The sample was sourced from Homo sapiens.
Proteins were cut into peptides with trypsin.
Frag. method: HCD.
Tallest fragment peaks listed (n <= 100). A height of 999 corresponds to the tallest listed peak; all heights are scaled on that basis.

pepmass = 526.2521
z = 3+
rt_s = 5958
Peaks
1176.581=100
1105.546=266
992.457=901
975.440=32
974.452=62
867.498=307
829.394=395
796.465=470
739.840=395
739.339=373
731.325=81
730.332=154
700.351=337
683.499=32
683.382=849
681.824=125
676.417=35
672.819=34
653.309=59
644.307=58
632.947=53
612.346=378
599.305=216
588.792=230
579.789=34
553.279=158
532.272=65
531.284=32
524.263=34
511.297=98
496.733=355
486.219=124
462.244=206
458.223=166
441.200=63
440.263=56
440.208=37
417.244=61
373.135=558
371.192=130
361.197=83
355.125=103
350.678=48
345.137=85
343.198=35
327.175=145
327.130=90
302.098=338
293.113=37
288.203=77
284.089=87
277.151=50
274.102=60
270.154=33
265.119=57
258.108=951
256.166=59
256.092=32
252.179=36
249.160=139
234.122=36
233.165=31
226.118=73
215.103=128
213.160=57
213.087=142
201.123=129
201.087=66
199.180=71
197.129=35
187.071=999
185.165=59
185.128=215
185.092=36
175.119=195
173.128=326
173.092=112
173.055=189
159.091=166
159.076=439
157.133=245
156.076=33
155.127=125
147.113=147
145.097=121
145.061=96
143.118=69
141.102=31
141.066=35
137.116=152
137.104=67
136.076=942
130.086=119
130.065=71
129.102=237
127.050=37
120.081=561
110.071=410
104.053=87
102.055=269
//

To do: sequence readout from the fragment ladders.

Precursor neutral mass is 1575.734 Da (m/z 526.2521, charge state 3+).

y ladder from the C-terminus, baseline water + proton = 19.018:
y1 175.119: +156.101 = R
y2 361.197: +186.078 = W
y3 462.244: +101.047 = T
y4 599.305: +137.061 = H
y5 700.351: +101.046 = T
y6 829.394: +129.043 = E
y7 992.457: +163.063 = Y
y8 1105.546: +113.089 = L/I
y9 1176.581: +71.035 = A
Delta mass, final y ion to intact peptide (MH+): 400.16 = an unread stretch

Result: <gap 400.16>ALYETHTWR, incomplete where a mass is shown. Each L may be isoleucine.

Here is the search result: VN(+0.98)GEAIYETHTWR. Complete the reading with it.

Gap 400.16 -> VN(+0.98)GE (400.159)
The whole peptide comes to 1575.732 Da, against 1575.734 measured.

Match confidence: 0.99
Fragment assignments: imm. E at 102.06, imm. H at 110.07, imm. Y at 136.08, imm. W at 159.09, y(1) at 175.12, b(2) at 215.10, internal GEA at 258.11, internal N(+0.98)GE-H2O at 284.09, internal N(+0.98)GE at 302.10, y(5)^2 at 350.68, y(2) at 361.20, internal GEAI at 371.19, internal N(+0.98)GEA at 373.14, y(3) at 462.24, y(7)^2 at 496.73, y(8)^2 at 553.28, y(9)-H2O^2 at 579.79, y(9)^2 at 588.79, y(4) at 599.31, y(10)-H2O^2 at 644.31, y(10)^2 at 653.31, y(11)-H2O^2 at 672.82, y(11)^2 at 681.82, y(5) at 700.35, b(7)-H2O at 730.33, b(7)-NH3 at 731.33, y(12)^2 at 739.34, y(12)^2 M+1 at 739.84, y(6) at 829.39, y(7)-H2O at 974.45, y(7)-NH3 at 975.44, y(7) at 992.46, y(8) at 1105.55, y(9) at 1176.58